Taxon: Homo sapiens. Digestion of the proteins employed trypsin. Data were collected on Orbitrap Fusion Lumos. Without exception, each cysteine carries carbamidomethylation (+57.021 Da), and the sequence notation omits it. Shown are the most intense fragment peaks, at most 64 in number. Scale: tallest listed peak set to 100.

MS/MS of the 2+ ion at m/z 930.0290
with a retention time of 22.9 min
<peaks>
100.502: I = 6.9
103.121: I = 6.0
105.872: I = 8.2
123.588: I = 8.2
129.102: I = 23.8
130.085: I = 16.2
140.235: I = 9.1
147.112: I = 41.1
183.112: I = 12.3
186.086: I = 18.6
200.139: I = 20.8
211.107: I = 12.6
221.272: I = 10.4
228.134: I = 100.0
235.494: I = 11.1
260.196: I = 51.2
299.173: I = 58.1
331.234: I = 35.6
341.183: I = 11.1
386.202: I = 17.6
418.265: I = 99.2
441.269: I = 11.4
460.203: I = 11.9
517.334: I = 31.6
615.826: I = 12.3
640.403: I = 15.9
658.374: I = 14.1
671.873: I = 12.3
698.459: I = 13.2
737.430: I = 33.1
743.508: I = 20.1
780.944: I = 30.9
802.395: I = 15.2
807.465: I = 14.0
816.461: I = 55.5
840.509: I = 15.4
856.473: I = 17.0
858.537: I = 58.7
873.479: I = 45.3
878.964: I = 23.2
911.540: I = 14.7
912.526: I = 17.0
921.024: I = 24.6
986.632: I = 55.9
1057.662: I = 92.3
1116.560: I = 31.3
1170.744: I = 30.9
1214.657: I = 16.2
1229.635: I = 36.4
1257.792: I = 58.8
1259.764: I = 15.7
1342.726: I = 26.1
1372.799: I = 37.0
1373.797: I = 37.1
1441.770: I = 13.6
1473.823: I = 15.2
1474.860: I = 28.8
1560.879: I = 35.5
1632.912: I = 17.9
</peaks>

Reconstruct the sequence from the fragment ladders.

The precursor sits at m/z 930.0290 with charge 2+, so the neutral mass is 1858.043 Da.

y ladder (C-terminus first), start = water + proton (19.018):
y1 147.112: +128.094 = K
y2 260.196: +113.084 = L/I
y3 331.234: +71.038 = A
y4 418.265: +87.031 = S
y5 517.334: +99.069 = V
y7 743.508: +226.174 = possibly L/I + L/I
y8 858.537: +115.029 = D
y9 986.632: +128.095 = K
y10 1057.662: +71.030 = A
y11 1170.744: +113.082 = L/I
y12 1257.792: +87.048 = S
y13 1372.799: +115.007 = D
y15 1560.879: +188.080 = a gap, perhaps G + M, or S + T
Gap between the last y ion and the whole peptide (MH+): 298.17 = a gap (residues unknown)

b ions: N-terminus first, starting mass one proton (1.007):
b2 228.134: +227.127 = a gap, perhaps A + R, or L/I + N, or Q + V
b3 299.173: +71.039 = A
b4 386.202: +87.029 = S
b ion 802.395: +416.193 = a gap (residues unknown)
b ion 1116.560: +314.165 = a gap, perhaps K + W
b ion 1229.635: +113.075 = L/I
b ion 1342.726: +113.091 = L/I

Across the two ladders, b 386.202 to the complement of y 1372.799: 101.06 = T

That gives [gap 227.127]ASTDSLAKDLLVSALK; these steps do not settle the rest. Any L could be I.

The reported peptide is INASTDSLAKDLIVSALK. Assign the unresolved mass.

The gap of 227.127 is IN, calculated 227.127.
Whole peptide: calculated 1858.041 Da, measured 1858.043.

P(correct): 99%
Fragment matches: y1-H2O at 129.102, y1-NH3 at 130.085, y1 at 147.112, internal NA at 186.086, a2 at 200.139, b2-NH3 at 211.107, b2 at 228.134, y2 at 260.196, b3 at 299.173, y3 at 331.234, b4 at 386.202, y4 at 418.265, internal DLIV at 441.269, y5 at 517.334, b13 2+ at 671.873, y14 2+ at 737.430, y7 at 743.508, y15 2+ at 780.944, b8 at 802.395, y16-H2O 2+ at 807.465, y16 2+ at 816.461, y8-H2O at 840.509, y8 at 858.537, y17 2+ at 873.479, precursor-H2O 2+ at 921.024, y9 at 986.632, y10 at 1057.662, b11 at 1116.560, y11 at 1170.744, b12 at 1229.635, y12 at 1257.792, b13 at 1342.726, y13 at 1372.799, y13 13C at 1373.797, b14 at 1441.770, y15 at 1560.879